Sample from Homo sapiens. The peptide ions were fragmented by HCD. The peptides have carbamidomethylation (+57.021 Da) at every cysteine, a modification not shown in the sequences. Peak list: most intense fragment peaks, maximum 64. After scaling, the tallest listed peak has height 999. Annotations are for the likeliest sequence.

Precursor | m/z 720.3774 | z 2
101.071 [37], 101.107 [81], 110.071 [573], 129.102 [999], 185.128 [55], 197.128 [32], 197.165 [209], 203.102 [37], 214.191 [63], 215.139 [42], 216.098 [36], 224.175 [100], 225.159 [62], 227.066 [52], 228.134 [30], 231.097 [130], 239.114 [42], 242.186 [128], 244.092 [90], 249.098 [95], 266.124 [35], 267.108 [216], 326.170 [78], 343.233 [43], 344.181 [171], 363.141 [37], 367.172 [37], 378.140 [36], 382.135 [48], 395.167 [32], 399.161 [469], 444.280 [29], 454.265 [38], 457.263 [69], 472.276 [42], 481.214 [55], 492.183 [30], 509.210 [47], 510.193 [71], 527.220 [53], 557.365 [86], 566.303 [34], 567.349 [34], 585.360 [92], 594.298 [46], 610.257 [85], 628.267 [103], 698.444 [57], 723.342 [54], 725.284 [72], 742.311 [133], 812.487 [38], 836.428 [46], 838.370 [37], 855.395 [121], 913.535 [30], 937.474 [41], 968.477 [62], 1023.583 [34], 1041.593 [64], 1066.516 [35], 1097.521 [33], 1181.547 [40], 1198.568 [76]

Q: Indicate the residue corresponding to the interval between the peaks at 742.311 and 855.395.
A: The step is 113.084; leucine or isoleucine (L/I) has residue mass 113.084 and matches it.

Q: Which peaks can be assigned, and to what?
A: 101.07 Imm-Q; 101.11 a1; 110.07 Imm-H; 197.13 internal LT-H2O; 203.10 internal TE-CO; 214.19 a2; 215.14 internal LT; 216.10 internal NT; 224.18 b2-H2O; 225.16 b2-NH3; 228.13 internal IN; 231.10 internal TE; 239.11 internal HE-CO; 242.19 b2; 244.09 y2-H2O; 249.10 internal HE-H2O; 266.12 internal QH; 267.11 internal HE; 326.17 internal LTE-H2O; 343.23 b3; 344.18 internal LTE; 367.17 internal TQH; 382.14 y3-NH3; 395.17 internal QHE; 399.16 y3; 444.28 a4; 454.27 b4-H2O; 457.26 internal LTEI; 472.28 b4; 481.21 internal NTQH; 509.21 y4-H2O; 510.19 y4-NH3; 527.22 y4; 557.37 a5; 567.35 b5-H2O; 585.36 b5; 610.26 y5-H2O; 628.27 y5; 698.44 b6; 725.28 y6-NH3; 742.31 y6; 812.49 b7; 838.37 y7-NH3; 855.40 y7; 913.54 b8; 968.48 y8; 1023.58 b9-H2O; 1041.59 b9; 1097.52 y9; 1181.55 y10-NH3; 1198.57 y10

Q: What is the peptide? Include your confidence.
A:
- KLTEIINTQHEN	99%